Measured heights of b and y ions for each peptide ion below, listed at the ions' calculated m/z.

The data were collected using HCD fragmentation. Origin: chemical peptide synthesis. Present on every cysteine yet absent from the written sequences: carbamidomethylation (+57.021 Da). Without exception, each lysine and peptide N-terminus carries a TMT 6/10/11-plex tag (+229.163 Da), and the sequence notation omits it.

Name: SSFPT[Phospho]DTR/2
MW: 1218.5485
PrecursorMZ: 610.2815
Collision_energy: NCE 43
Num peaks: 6
175.12 220 y1+
276.17 999 y2+
317.20 90 b1+
391.19 10 y3+
404.23 220 b2+
551.30 200 b3+

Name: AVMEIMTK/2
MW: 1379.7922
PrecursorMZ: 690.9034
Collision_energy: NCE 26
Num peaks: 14
301.21 849 b1+
376.28 470 y1+
400.28 999 b2+
477.32 559 y2+
531.32 509 b3+
608.36 889 y3+
660.36 979 b4+
721.45 749 y4+
773.44 659 b5+
850.49 579 y5+
904.48 460 b6+
981.53 999 y6+
1005.53 230 b7+
1080.60 709 y7+

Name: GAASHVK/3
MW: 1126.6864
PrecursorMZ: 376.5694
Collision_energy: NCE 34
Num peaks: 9
306.71 50 y3++
327.18 70 b5++
358.23 30 b2+
376.28 999 y1+
429.27 100 b3+
475.34 240 y2+
516.30 250 b4+
612.40 10 y3+
653.36 20 b5+

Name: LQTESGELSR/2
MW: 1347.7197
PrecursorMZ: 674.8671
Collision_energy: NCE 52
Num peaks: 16
175.12 999 y1+
262.15 210 y2+
281.15 10 y5++
343.25 689 b1+
375.24 240 y3+
471.31 440 b2+
504.28 20 y4+
561.30 50 y5+
572.36 150 b3+
648.33 120 y6+
701.40 160 b4+
777.37 20 y7+
788.44 90 b5+
845.46 90 b6+
878.42 20 y8+
974.50 30 b7+

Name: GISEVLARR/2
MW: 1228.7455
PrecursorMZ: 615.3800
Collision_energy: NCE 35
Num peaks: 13
175.12 999 y1+
287.19 90 b1+
331.22 20 y2+
400.28 70 b2+
487.31 50 b3+
528.32 140 b8++
614.41 40 y5+
616.35 230 b4+
715.42 230 b5+
828.50 150 b6+
830.48 30 y7+
899.54 140 b7+
1055.64 230 b8+

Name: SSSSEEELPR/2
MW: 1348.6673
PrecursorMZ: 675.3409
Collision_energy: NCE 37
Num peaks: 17
175.12 210 y1+
272.17 290 y2+
317.20 150 b1+
385.26 430 y3+
404.23 90 b2+
491.27 80 b3+
514.30 300 y4+
578.30 110 b4+
643.34 220 y5+
707.34 360 b5+
772.38 40 y6+
836.38 500 b6+
859.42 70 y7+
946.45 100 y8+
965.43 999 b7+
1033.48 190 y9+
1078.51 340 b8+

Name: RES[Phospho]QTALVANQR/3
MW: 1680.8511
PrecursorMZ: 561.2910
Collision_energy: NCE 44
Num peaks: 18
175.12 769 y1+
193.64 430 b1++
258.16 260 b2++
303.18 130 y2+
341.66 60 b3++
386.23 20 y7++
386.27 90 b1+
417.22 200 y3+
456.21 50 b5++
488.26 999 y4+
491.73 70 b6++
515.31 90 b2+
548.27 60 b7++
587.33 889 y5+
700.41 559 y6+
771.45 400 y7+
872.49 140 y8+
1000.55 60 y9+